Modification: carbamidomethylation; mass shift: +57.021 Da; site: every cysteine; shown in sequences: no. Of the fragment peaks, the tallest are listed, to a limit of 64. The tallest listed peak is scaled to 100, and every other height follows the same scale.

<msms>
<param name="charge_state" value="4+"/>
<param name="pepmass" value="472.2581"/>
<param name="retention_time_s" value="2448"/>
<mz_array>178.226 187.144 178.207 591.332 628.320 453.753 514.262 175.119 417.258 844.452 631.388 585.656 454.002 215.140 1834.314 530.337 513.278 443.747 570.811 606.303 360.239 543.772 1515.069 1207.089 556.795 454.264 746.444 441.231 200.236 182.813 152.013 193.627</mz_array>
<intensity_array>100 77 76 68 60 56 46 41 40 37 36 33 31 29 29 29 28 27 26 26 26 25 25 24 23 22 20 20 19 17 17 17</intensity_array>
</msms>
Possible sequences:
1. LRNEKEQELDTLK(+114.04)R	99%
Theoretical neutral mass: 1885.0017 Da
Share of listed intensity explained: 28%
Bond coverage: 7 of 13
Protein match: DNA topoisomerase 2-alpha (TOP2A, P11388)
Location: 1147-1160
Protein's organism: Homo sapiens
Neutral mass: 1885.003 Da
Residues the ladder does not order: L1-E4, K5-E8
Peaks accounted for: 175.119 y(1); 417.258 y(2); 441.231 b(7)-NH3++; 513.278 b(4); 514.262 b(8)++; 530.337 y(3); 570.811 b(9)++; 628.320 b(10)++; 631.388 y(4)

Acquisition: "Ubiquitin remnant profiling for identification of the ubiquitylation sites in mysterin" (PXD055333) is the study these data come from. Species sampled: Homo sapiens. Enzyme: trypsin. Instrument: Orbitrap Fusion Lumos, HCD.